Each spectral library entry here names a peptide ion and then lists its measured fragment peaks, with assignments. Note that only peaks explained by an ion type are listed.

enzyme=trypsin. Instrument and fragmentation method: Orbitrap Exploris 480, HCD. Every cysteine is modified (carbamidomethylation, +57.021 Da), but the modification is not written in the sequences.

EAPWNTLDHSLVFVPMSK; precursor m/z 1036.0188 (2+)
120.081: 4 <F immonium>
129.102: 3 <y1-18>
216.134: 4 <y2-18>
229.100: 3 <PM internal>
234.144: 18 <y2>
284.139: 4 <PW internal>
316.132: 6 <PMS internal>
365.185: 3 <y3>
398.181: 6 <PWN internal>
444.227: 5 <y4-18>
462.237: 100 <y4>
561.306: 10 <y5>
708.374: 10 <y6>
727.340: 4 <PWNTLD internal>
794.406: 3 <y14(2+)>
807.443: 4 <y7>
927.464: 4 <y16-17(2+)>
935.979: 24 <y16(2+)>
1007.557: 4 <y9>
1027.017: 12 <parent-18(2+)>
1027.514: 19 <parent-17(2+)>
1064.488: 4 <b9>
1144.617: 6 <y10>
1246.583: 3 <b11-18>
1259.645: 6 <y11>
1264.595: 5 <b11>
1345.653: 4 <b12-18>
1363.664: 10 <b12>
1372.729: 4 <y12>
1473.777: 4 <y13>
1492.724: 4 <b13-18>
1510.733: 11 <b13>
1587.820: 3 <y14>
1591.787: 7 <b14-18>
1592.788: 8 <b14-18+i>
1609.803: 26 <b14>
How sure: confident

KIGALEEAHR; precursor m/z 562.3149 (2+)
101.108: 7 <a1>
110.071: 6 <H immonium>
175.119: 18 <y1>
214.191: 4 <a2>
224.176: 4 <b2-18>
242.186: 8 <b2>
383.217: 6 <y3>
441.724: 6 <y8(2+)>
498.263: 6 <y9(2+)>
512.259: 8 <y4>
553.310: 5 <parent-18(2+)>
553.805: 8 <parent-17(2+)>
641.300: 11 <y5>
754.386: 19 <y6>
825.421: 8 <y7>
882.443: 100 <y8>
949.506: 4 <b9>
995.525: 37 <y9>
How sure: confident

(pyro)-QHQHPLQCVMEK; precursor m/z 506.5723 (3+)
104.053: 33 <M immonium>
110.071: 34 <H immonium>
129.102: 100 <y1-18>
130.087: 44 <y1-17>
147.113: 86 <y1>
221.105: 42 <a2>
249.098: 66 <b2>
377.157: 46 <b3>
486.221: 37 <a4>
502.748: 39 <y8(2+)>
514.214: 71 <b4>
666.297: 38 <y5>
794.354: 58 <y6>
907.434: 32 <y7>
How sure: confident